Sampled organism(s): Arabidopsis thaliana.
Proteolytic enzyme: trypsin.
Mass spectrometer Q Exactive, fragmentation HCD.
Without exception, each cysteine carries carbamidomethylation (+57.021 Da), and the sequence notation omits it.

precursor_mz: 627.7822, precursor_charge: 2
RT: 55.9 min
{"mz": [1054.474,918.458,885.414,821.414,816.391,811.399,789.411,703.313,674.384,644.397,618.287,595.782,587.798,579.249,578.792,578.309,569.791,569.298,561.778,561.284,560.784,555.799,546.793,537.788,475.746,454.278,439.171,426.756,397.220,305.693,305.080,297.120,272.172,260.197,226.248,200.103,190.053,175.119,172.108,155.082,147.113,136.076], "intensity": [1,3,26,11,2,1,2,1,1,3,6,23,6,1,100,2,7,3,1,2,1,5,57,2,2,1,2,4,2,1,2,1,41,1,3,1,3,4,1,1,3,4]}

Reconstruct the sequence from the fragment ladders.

For the precursor at m/z 627.7822 in charge state 2+, the neutral mass is 1253.550 Da.

The y series goes from the C-terminus, and its starting value is water plus a proton (19.018):
y1 175.119: +156.101 = R
y2 272.172: +97.053 = P
y3 439.171: +166.999 = S(+79.97)
MH+ - last y ion: 815.39 = a stretch that the mass alone does not identify

b fragments, read from the N-terminus, starting with one proton (1.007):
b1 190.053: +189.046 = M(+15.99) with the terminal +42.01
b2 305.080: +115.027 = D
b? 703.313: +398.233 = a stretch that the mass alone does not identify
b? 816.391: +113.078 = L/I
Taking water and the last b ion from MH+ leaves 420.16 = a stretch that the mass alone does not identify

That gives [+42.0106]-M[+15.9949]D(398.233 Da)LS[+79.9663]PR; these steps do not settle the rest. Any L could be I.

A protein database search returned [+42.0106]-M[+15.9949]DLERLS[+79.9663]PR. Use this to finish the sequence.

398.233 = LER (calculated 398.228)
Its calculated mass is 1253.548 Da, and the precursor gives 1253.550.

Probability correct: 0.99
Marked peaks: 578.792 is prec-H3PO4 2+, 272.172 is y2, 885.414 is b7-H3PO4, 595.782 is prec-CH4SO 2+, 426.756 is y7-H3PO4 2+, 175.119 is y1, 190.053 is b1, 439.171 is y3, 475.746 is y7 2+, 305.080 is b2, 816.391 is b6, 703.313 is b5, 454.278 is y4-H3PO4, 305.693 is y5-H3PO4 2+